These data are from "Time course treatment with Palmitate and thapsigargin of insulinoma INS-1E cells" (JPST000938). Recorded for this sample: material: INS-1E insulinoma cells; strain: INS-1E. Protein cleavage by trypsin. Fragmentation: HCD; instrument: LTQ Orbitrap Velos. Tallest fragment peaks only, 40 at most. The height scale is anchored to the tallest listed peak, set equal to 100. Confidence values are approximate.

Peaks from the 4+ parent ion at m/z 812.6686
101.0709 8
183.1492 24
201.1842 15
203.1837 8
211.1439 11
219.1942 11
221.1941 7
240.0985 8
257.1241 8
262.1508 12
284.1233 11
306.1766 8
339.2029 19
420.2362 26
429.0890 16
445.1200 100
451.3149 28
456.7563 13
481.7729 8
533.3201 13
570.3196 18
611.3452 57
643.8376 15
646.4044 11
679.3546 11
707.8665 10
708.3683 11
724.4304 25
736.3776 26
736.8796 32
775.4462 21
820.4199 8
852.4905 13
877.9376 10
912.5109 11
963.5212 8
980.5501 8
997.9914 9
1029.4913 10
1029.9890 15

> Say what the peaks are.
101.0709  imm(Q)
183.1492  int(PL-CO)
211.1439  int(PL)
257.1241  int(QQ)
284.1233  int(PAD)
306.1766  y2++
339.2029  int(PLQ)
420.2362  b1
451.3149  y1
456.7563  b5++
533.3201  b2
570.3196  b7++
611.3452  y2
643.8376  b8++
646.4044  b3
679.3546  b9++
707.8665  b10++
708.3683  b10++ isotope
724.4304  y3
736.3776  b11++
736.8796  b11++ isotope
775.4462  b4
820.4199  b13++
852.4905  y4
877.9376  b14++
912.5109  b5
963.5212  y5-NH3
980.5501  y5
1029.4913  b17++
1029.9890  b17++ isotope

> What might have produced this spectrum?
[iTRAQ8plex]-DIIEHLNM[Oxidation]AGGPADTSDPLQQIC[Carbamidomethyl]K[iTRAQ8plex], probability 99%

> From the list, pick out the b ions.
b1, b2, b3, b4, b5, b7, b8, b9, b10, b11, b13, b14 and b17.

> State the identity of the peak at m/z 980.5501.
The signal at m/z 980.5501 is annotated y5: the last 5 residues (QQICK), charge 1+.